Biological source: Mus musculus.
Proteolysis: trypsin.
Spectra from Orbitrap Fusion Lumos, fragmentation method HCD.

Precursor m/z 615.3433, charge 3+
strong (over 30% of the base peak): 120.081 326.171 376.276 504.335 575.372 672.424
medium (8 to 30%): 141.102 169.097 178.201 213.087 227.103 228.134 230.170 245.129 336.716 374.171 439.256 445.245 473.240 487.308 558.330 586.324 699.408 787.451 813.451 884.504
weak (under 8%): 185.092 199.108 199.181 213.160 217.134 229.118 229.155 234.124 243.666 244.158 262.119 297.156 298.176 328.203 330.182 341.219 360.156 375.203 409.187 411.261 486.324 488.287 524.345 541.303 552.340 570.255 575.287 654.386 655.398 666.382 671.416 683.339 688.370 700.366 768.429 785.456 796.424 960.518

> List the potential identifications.
#1 FPEVIINFPDPAQK(+229.16), 99%

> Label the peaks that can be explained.
376.276 is y1 | 504.335 is y2 | 575.372 is y3 | 672.424 is y4 | 336.716 is y4++ | 787.451 is y5 | 884.504 is y6 | 245.129 is b2 | 374.171 is b3 | 473.240 is b4 | 586.324 is b5 | 699.408 is b6 | 813.451 is b7 | 960.518 is b8 | 486.324 is y2-H2O | 487.308 is y2-NH3 | 244.158 is y2-NH3++ | 655.398 is y4-NH3 | 328.203 is y4-NH3++ | 796.424 is b7-NH3 | 217.134 is a2 | 445.245 is a4 | 558.330 is a5 | 671.416 is a6 | 785.456 is a7 | 141.102 is int PA-CO | 169.097 is int PA | 185.092 is int PD-CO | 199.108 is int PE-CO | 213.087 is int PD | 213.160 is int VI | 227.103 is int PE | 228.134 is int IN | 229.118 is int EV | 234.124 is int NF-CO | 262.119 is int NF | 297.156 is int PAQ | 326.171 is int PEV | 341.219 is int IIN | 360.156 is int FPD | 375.203 is int INF | 439.256 is int PEVI | 488.287 is int IINF | 552.340 is int PEVII | 666.382 is int PEVIIN | 120.081 is imm(F) | 230.170 is intact tag

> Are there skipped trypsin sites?
Count: 0.

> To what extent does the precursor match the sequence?
The error is -0.1 ppm, given a calculated m/z of 615.3434.

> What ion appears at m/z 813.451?
The peak at m/z 813.451 is assigned to b7, which represents the first 7 residues (FPEVIIN), charge 1+.